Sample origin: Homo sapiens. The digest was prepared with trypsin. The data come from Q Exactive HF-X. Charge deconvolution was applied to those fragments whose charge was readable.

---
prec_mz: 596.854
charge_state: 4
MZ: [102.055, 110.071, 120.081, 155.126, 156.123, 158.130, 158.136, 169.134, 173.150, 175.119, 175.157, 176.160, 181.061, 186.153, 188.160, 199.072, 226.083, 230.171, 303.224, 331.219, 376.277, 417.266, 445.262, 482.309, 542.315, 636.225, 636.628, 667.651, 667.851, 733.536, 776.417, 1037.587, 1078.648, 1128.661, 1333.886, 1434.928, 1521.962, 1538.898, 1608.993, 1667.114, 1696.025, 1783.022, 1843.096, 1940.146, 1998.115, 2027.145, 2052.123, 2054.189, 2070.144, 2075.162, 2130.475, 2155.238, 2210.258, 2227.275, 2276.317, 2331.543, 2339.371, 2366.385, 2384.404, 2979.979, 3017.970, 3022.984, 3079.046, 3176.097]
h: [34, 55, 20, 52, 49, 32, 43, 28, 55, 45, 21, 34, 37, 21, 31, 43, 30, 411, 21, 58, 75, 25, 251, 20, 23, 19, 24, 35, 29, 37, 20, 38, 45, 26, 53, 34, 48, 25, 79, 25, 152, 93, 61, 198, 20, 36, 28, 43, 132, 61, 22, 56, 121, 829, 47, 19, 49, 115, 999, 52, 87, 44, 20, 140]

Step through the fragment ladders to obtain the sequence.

Neutral mass 2383.387 Da (precursor m/z 596.854, 4+).

y ladder (C-terminus first), start = water + proton (19.018):
y1 376.277: +357.259 = K(+229.16)
y2 733.536: +357.259 = K(+229.16)
y 1333.886: +600.350 = a gap that this step does not resolve
y 1434.928: +101.042 = T
y 1521.962: +87.034 = S
y 1608.993: +87.031 = S
y 1696.025: +87.032 = S
y 1843.096: +147.071 = F
y 1940.146: +97.050 = P
y 2054.189: +114.043 = N
Gap from the last y ion to MH+: 330.21 = T with the terminal +229.16

b series from the N-terminal end, starting value H+ (1.007):
b1 331.219: +330.212 = T with the terminal +229.16
b2 445.262: +114.043 = N
b3 542.315: +97.053 = P
b5 776.417: +234.102 = a gap consistent with A + Y, or F + S, or H + P

Together the steps give [+229.1629]-TNPFSSST<600.350>K[+229.1629]K[+229.1629], with each open stretch written as its mass.

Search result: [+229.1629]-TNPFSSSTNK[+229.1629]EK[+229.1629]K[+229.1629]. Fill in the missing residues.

600.350 Da is NK[+229.1629]E, whose residues add up to 600.343.
Its calculated mass is 2383.388 Da, and the precursor gives 2383.387.

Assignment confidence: 99%
Peaks accounted for: precursor (2384.40) | tag ion (230.17) | b2 (445.26) | y11 (1940.15) | y9 (1696.03) | y8 (1608.99) | y1 (376.28) | y10 (1843.10) | b1 (331.22) | y5 (1333.89) | y7 (1521.96) | y12 (2054.19) | y2 (733.54) | imm(E) (102.06) | y6 (1434.93) | a2 (417.27) | b3 (542.32) | a1 (303.22) | b5 (776.42) | imm(F) (120.08)